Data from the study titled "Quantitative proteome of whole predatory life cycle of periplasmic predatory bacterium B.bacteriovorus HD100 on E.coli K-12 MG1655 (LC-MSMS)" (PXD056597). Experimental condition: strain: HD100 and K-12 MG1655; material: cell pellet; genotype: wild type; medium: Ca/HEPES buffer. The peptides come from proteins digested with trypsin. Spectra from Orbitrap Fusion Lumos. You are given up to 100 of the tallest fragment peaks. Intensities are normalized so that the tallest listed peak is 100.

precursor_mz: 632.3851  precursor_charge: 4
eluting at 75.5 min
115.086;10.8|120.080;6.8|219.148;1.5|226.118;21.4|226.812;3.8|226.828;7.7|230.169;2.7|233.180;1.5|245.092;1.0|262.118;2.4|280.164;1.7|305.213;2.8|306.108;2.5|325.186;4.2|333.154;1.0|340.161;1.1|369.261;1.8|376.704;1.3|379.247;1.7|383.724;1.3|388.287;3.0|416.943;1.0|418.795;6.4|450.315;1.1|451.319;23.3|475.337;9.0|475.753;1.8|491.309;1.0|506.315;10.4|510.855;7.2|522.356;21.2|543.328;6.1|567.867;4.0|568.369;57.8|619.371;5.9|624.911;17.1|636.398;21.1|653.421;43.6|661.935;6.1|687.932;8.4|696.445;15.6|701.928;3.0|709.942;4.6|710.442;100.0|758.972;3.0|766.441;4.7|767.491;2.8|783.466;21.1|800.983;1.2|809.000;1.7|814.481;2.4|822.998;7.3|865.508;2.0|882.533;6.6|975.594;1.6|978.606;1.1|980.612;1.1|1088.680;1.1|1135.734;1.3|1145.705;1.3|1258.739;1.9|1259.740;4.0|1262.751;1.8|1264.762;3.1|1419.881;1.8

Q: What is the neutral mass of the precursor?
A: 2525.511 Da = 4 × (m/z − 1.00728).

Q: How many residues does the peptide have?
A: 15 residues long.

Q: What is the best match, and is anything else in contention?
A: {"(tmtpro)-K(tmtpro)VLADIGNPQVFNAK(tmtpro)": "99%"}

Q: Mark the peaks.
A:
mz,ion
710.442,b8²⁺
568.369,b5²⁺
653.421,b7²⁺
451.319,y1
226.118,internal PQ
522.356,y2
636.398,y3
783.466,y4
624.911,b6²⁺
475.337,b3²⁺
822.998,b10²⁺
510.855,b4²⁺
120.080,F immonium
882.533,y5
418.795,b2²⁺
619.371,y3-NH3
766.441,y4-NH3
325.186,internal PQV
758.972,b9²⁺
701.928,b8-NH3²⁺
305.213,intact tag
262.118,internal FN
814.481,b10-NH3²⁺
865.508,y5-NH3
369.261,b1²⁺
1419.881,b8
1135.734,b5
383.724,y4-NH3²⁺
340.161,internal NPQ
333.154,internal FNA

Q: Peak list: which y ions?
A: y1, y2, y3, y4 and y5.